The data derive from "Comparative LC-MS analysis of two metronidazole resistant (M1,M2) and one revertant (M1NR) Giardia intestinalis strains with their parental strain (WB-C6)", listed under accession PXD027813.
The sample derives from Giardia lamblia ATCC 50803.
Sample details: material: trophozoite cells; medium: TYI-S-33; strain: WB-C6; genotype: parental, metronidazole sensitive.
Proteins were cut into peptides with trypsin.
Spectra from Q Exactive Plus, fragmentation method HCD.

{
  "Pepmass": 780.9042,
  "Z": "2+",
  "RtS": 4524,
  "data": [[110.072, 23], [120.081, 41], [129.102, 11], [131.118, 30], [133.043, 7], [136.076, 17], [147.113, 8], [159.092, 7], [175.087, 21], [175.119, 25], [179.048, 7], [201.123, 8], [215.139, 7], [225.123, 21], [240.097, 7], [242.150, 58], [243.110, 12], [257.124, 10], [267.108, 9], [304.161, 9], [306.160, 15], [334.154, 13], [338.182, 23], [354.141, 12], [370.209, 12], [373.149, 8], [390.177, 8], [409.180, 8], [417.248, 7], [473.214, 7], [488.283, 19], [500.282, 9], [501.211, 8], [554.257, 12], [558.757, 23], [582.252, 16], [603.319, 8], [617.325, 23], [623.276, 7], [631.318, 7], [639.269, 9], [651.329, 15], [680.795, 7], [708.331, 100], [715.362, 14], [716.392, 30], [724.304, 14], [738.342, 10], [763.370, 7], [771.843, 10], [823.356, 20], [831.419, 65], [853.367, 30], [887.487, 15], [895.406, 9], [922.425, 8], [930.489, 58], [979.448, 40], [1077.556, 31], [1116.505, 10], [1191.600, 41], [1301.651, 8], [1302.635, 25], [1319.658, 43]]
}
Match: IQQNFVDVEALER
ID confidence: almost certain
Not ruled out: none
PTMs: none | Chemical formula: C68H109N19O23 | Calculated mass: 1559.7944 Da | Intensity explained: 48% | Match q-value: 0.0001 | Protein: Ankyrin repeat protein 1 (GL50803_008174, A8BQQ3) | Protein positions: 374-386 | Taxon: Giardia intestinalis
Assigned peaks:
y1 175.119
y2 304.161
y3 417.248
y4 488.283
y5 617.325
y6 716.392
y7 831.419
y8 930.489
y9 1077.556
y10 1191.600
y11 1319.658
b2 242.150
b3 370.209
b5 631.318
y11-H2O 1301.651
y11-NH3 1302.635
y11-H2O 2+ 651.329
y12-H2O 2+ 715.362
b2-NH3 225.123
internal QN 243.110
internal QQ 257.124
internal QNF 390.177
F immonium 120.081